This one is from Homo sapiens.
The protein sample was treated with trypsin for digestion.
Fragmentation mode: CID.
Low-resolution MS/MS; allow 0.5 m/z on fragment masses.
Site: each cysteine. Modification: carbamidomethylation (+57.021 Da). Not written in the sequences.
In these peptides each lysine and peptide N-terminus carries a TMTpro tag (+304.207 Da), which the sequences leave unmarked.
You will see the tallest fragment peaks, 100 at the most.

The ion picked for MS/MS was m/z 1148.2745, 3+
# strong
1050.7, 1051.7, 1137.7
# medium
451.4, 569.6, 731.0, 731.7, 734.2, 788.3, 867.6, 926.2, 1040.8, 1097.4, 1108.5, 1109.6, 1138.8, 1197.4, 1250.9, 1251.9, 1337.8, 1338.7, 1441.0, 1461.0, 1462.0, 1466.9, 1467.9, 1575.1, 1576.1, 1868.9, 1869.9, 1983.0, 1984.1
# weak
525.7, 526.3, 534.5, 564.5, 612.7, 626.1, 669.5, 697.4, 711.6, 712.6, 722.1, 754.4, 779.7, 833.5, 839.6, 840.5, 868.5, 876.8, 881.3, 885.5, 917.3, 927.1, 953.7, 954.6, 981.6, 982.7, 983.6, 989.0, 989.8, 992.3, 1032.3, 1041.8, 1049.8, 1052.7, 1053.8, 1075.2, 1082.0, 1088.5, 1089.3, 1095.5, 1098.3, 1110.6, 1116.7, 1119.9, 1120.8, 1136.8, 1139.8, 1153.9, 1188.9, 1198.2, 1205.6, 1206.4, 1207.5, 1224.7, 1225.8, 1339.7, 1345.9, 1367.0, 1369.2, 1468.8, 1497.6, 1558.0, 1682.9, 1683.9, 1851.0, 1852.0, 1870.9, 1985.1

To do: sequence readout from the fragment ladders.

The precursor m/z of 1148.2745 at charge 3+ translates to a neutral mass of 3441.802 Da.

Take water plus a proton (19.018) as the start and read the y series from the C-terminus:
y1 451.4: +432.4 = K(+304.21)
y2 564.5: +113.1 = L/I
y3 711.6: +147.1 = F
y4 839.6: +128.0 = Q
y5 953.7: +114.1 = N
y6 1050.7: +97.0 = P
y7 1137.7: +87.0 = S
y8 1250.9: +113.2 = L/I
y10 1461.0: +210.1 = a gap that could be L/I + P
y11 1575.1: +114.1 = N
From the final y ion to the full peptide (MH+): 1867.7 = unidentified residues

b series, read from the N-terminus, starting from a proton (1.007):
b2 534.5: +533.5 = a gap that could be D + N, or Q + T, after taking off the terminal +304.21
b3 697.4: +162.9 = Y
b4 754.4: +57.0 = G
b5 867.6: +113.2 = L/I
b6 981.6: +114.0 = N
b7 1109.6: +128.0 = Q
b8 1224.7: +115.1 = D
b9 1337.8: +113.1 = L/I
b10 1466.9: +129.1 = E
b12 1682.9: +216.0 = a gap that could be D + T, or E + S
b ion 1868.9: +186.0 = a gap that could be W, or A + D, or E + G, or S + V
b ion 1983.0: +114.1 = N

Partial sequence: (533.5 Da)YGLNQDLE(216.0 Da)(186.0 Da)N(210.1 Da)LSPNQFLK. Read L as L or I.

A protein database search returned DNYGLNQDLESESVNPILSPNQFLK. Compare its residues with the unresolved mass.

(tmtpro)-DN accounts for the 533.5 gap (calc. 533.277).
SE accounts for the 216.0 gap (calc. 216.075).
SV accounts for the 186.0 gap (calc. 186.100).
PI accounts for the 210.1 gap (calc. 210.137).
Calculated mass 3441.791 Da; observed 3441.802 Da.

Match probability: 0.99
Labelled peaks: 451.4 y1, 534.5 b2, 564.5 y2, 569.6 y7++, 626.1 y8++, 669.5 a3 or b9++, 697.4 b3, 711.6 y3, 731.0 y10++, 754.4 b4, 788.3 y11++, 839.6 y4, 867.6 b5, 868.5 b5 isotope, 881.3 y13++, 885.5 b13++, 926.2 b14-H2O++, 953.7 y5, 954.6 y5 isotope, 981.6 b6, 1040.8 b16++, 1050.7 y6, 1051.7 y6 isotope, 1097.4 b17++, 1109.6 b7, 1110.6 b7 isotope, 1137.7 y7, 1138.8 y7 isotope, 1153.9 b18++, 1197.4 b19++, 1224.7 b8, 1225.8 b8 isotope, 1250.9 y8, 1251.9 y8 isotope, 1337.8 b9, 1338.7 b9 isotope, 1367.0 b22++, 1461.0 y10, 1462.0 y10 isotope, 1466.9 b10, 1467.9 b10 isotope, 1558.0 y11-NH3, 1575.1 y11, 1576.1 y11 isotope, 1682.9 b12, 1683.9 b12 isotope, 1851.0 b14-H2O, 1868.9 b14, 1869.9 b14 isotope, 1983.0 b15, 1984.1 b15 isotope